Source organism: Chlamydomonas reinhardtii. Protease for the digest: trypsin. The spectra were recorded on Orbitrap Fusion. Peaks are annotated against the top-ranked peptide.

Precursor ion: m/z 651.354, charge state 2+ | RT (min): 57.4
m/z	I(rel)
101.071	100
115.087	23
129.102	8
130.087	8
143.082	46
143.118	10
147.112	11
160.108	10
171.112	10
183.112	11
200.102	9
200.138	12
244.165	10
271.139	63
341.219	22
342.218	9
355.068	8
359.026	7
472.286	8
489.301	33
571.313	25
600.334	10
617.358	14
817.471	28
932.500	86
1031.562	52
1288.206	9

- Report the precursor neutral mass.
  Subtract 1.00728 from the m/z and multiply the result by 2: 1300.693 Da.

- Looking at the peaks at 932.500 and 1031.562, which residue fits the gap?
  The observed gap, 99.062, agrees with the residue mass of valine (V), 99.068.

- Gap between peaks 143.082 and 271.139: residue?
  Peak-to-peak difference 128.057; matches glutamine (Q), residue mass 128.059.

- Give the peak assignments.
  immonium Q at 101.07; a2 at 115.09; y1-H2O at 129.10; y1-NH3 at 130.09; b2 at 143.08; y1 at 147.11; internal-AQ at 200.10; b3 at 271.14; y4 at 489.30; y10-H2O 2+ at 571.31; y5-NH3 at 600.33; y5 at 617.36; y7 at 817.47; y8 at 932.50; y9 at 1031.56

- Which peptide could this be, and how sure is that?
  AAQVDSLQTQIK - confident

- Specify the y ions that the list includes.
  y1, y4, y5, y7, y8 and y9.

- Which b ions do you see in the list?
  b2 and b3.

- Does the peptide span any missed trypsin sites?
  It has none.